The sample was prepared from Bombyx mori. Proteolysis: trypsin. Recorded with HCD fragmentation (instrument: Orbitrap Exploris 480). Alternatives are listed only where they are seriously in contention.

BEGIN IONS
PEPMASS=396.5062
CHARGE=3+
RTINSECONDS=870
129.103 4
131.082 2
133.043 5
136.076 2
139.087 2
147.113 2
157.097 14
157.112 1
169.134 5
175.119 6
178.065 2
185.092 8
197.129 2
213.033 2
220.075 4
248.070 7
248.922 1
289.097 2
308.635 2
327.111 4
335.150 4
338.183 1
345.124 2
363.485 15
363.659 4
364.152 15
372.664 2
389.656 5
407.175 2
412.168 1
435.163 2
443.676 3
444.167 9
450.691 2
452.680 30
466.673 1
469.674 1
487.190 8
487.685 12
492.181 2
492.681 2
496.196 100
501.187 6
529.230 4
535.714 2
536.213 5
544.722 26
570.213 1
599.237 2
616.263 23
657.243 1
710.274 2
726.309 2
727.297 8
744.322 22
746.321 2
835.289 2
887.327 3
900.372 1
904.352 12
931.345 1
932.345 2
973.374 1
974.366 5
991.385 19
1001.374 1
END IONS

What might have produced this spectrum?
VPSC(+57.02)QSH(+57.02)C(+57.02)R (confidence 90%)

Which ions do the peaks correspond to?
175.119  y1
335.150  y2
529.230  y3
616.263  y4
308.635  y4++
744.322  y5
372.664  y5++
904.352  y6
452.680  y6++
991.385  y7
496.196  y7++
544.722  y8++
363.485  y8+++
197.129  b2
599.237  y4-NH3
726.309  y5-H2O
727.297  y5-NH3
363.659  y5-H2O++
364.152  y5-NH3++
887.327  y6-NH3
443.676  y6-H2O++
444.167  y6-NH3++
973.374  y7-H2O
974.366  y7-NH3
487.190  y7-H2O++
487.685  y7-NH3++
535.714  y8-H2O++
536.213  y8-NH3++
169.134  a2
157.097  internal-PS-CO
185.092  internal-PS
220.075  internal-SC(+57.02)-CO
248.070  internal-SC(+57.02)
289.097  internal-C(+57.02)Q
327.111  internal-PSC(+57.02)-H2O
345.124  internal-PSC(+57.02)
570.213  internal-C(+57.02)QSH(+57.02)
133.043  imm C(cam)